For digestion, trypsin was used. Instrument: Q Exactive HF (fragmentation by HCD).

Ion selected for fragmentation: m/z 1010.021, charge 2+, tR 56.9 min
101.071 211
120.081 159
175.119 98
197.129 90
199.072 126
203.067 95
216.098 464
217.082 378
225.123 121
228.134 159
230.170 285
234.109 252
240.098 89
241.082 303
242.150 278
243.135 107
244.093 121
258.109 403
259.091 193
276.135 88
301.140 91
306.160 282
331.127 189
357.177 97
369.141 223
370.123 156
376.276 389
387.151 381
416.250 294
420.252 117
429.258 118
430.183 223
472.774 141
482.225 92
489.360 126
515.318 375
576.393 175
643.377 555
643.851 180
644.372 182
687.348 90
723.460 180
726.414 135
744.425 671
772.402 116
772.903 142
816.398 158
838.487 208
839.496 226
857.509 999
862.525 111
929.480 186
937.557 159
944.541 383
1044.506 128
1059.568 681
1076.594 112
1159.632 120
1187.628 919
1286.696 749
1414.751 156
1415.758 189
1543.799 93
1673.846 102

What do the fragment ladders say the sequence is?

The precursor's neutral mass is 2018.027 Da, given m/z 1010.021 and charge 2+.

b series, read from the N-terminus, starting from a proton (1.007):
b1 416.250: +415.243 = W with the terminal +229.16
b2 515.318: +99.068 = V
b3 643.377: +128.059 = Q
b4 744.425: +101.048 = T
b5 857.509: +113.084 = L/I
b6 944.541: +87.032 = S
b7 1059.568: +115.027 = D
b8 1187.628: +128.060 = Q
b9 1286.696: +99.068 = V
b10 1414.751: +128.055 = Q
b11 1543.799: +129.048 = E
(MH+ - H2O) less the final b ion: 457.23 = an unresolved gap

Sequence with mass gaps: [TMT6plex]-WVQTLSDQVQE[457.23 Da]. Any L could be I.

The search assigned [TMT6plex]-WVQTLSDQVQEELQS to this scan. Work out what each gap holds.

ELQS weighs 457.217, for the gap of 457.23.
The peptide's calculated mass is 2018.016 Da.

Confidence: confident
Annotation: 234.11 [y2], 416.25 [b1], 515.32 [b2], 643.38 [b3], 744.43 [b4], 857.51 [b5], 944.54 [b6], 1059.57 [b7], 1187.63 [b8], 1286.70 [b9], 1414.75 [b10], 1543.80 [b11], 216.10 [y2-H2O], 217.08 [y2-NH3], 726.41 [b4-H2O], 839.50 [b5-H2O], 1159.63 [a8], 203.07 [int SD], 225.12 [int EL-H2O], 228.13 [int VQ], 240.10 [int QE-H2O], 241.08 [int EE-H2O], 242.15 [int LQ], 243.14 [int EL], 244.09 [int DQ], 258.11 [int QE], 259.09 [int EE], 331.13 [int SDQ], 357.18 [int VQE], 369.14 [int QEE-H2O], 387.15 [int QEE], 101.07 [imm Q], 230.17 [intact tag], 1415.76 [b10 M+1]